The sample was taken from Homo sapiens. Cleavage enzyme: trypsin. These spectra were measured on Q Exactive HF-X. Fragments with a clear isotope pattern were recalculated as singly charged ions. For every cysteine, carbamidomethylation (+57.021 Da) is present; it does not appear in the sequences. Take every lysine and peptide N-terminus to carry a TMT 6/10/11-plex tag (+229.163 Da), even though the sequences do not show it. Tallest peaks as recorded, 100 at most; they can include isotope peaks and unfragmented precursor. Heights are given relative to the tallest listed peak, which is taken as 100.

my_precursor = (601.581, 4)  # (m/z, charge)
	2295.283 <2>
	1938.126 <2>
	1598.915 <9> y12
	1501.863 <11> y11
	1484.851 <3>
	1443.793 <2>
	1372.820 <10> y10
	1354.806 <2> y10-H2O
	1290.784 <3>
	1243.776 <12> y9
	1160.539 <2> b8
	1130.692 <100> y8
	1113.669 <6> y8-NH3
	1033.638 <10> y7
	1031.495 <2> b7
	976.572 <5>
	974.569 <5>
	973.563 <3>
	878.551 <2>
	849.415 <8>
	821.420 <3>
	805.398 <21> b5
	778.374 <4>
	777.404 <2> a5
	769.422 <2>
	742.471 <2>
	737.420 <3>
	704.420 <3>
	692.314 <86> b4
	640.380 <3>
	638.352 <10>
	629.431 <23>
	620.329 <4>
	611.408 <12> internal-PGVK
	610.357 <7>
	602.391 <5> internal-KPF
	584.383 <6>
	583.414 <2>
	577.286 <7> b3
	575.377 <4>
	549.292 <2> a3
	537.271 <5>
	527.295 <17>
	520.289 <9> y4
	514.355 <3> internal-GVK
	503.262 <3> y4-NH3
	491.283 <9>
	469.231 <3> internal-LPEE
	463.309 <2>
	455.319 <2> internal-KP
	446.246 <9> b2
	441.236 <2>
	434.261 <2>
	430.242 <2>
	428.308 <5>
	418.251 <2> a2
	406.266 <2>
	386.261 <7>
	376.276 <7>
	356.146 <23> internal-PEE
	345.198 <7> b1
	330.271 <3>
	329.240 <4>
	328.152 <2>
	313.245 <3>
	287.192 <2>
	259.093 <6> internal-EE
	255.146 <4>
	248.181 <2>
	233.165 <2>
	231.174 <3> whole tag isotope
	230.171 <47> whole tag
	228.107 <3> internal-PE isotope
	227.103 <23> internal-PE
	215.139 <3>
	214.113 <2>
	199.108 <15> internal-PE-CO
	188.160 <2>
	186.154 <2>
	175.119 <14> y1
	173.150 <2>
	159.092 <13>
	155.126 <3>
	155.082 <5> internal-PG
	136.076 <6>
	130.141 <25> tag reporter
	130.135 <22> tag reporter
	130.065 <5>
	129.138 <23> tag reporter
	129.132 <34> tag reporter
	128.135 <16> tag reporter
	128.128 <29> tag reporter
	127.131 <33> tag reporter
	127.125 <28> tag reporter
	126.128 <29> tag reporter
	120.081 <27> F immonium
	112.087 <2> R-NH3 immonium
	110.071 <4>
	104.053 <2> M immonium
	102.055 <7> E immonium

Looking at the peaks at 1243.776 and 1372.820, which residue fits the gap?
The spacing of 129.044 matches glutamate (E), whose residue mass is 129.043.

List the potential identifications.
DTMDLPEELPGVKPFTR
Confidence: high, 99%
Not ruled out: none close

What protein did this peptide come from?
Methylmalonyl-CoA mutase, mitochondrial (MMUT, P22033), residues 77 to 93.

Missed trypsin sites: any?
Missed cleavages: none.